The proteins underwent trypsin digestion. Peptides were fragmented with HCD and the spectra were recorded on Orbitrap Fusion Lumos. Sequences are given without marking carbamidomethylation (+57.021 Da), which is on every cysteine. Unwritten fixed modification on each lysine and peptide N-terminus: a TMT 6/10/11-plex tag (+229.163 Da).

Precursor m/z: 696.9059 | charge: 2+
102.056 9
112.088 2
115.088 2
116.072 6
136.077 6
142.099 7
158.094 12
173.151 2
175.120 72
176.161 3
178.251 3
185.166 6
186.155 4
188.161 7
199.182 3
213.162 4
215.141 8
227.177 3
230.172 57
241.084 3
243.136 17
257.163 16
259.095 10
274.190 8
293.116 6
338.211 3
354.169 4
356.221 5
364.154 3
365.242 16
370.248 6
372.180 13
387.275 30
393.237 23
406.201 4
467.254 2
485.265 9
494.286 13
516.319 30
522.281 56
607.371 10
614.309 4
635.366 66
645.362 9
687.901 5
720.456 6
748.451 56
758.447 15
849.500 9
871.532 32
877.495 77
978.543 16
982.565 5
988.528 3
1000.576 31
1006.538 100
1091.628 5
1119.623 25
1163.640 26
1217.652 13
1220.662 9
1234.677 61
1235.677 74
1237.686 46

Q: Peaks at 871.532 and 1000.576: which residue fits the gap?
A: Between the peaks lies a gap of 129.044, matching glutamate (E), for which the residue mass is 129.043.

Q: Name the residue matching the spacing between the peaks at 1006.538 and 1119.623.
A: Observed difference: 113.085. Matching residue: leucine or isoleucine (L/I). Residue mass: 113.084.

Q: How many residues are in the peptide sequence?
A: The peptide is 9 residues long.

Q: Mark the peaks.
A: 175.120 = y1+, 274.190 = y2+, 387.275 = y3+, 516.319 = y4+, 645.362 = y5+, 758.447 = y6+, 871.532 = y7+, 1000.576 = y8+, 393.237 = b1+, 522.281 = b2+, 635.366 = b3+, 748.451 = b4+, 877.495 = b5+, 1006.538 = b6+, 1119.623 = b7+, 158.094 = y1-NH3+, 257.163 = y2-NH3+, 370.248 = y3-NH3+, 982.565 = y8-H2O+, 988.528 = b6-H2O+, 365.242 = a1+, 494.286 = a2+, 607.371 = a3+, 720.456 = a4+, 849.500 = a5+, 978.543 = a6+, 1091.628 = a7+, 687.901 = parent-H2O++, 185.166 = internal LV-CO, 199.182 = internal LL-CO, 213.162 = internal LV, 215.141 = internal EL-CO, 227.177 = internal LL, 241.084 = internal EE-H2O, 243.136 = internal EL, 259.095 = internal EE, 338.211 = internal ELL-H2O, 354.169 = internal LEE-H2O, 356.221 = internal ELL, 372.180 = internal LEE, 485.265 = internal ELLE, 102.056 = immonium E, 112.088 = immonium R-NH3, 136.077 = immonium Y, 230.172 = cleaved tag

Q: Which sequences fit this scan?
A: YELLEELVR (0.99)

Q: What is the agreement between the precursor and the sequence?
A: The error is +7.8 ppm, given a calculated m/z of 696.9004.

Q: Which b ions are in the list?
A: b1, b2, b3, b4, b5, b6 and b7.

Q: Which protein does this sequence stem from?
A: UPF0297 protein Dhaf_3564 (Dhaf_3564, B8FQC1), residues 69 to 77.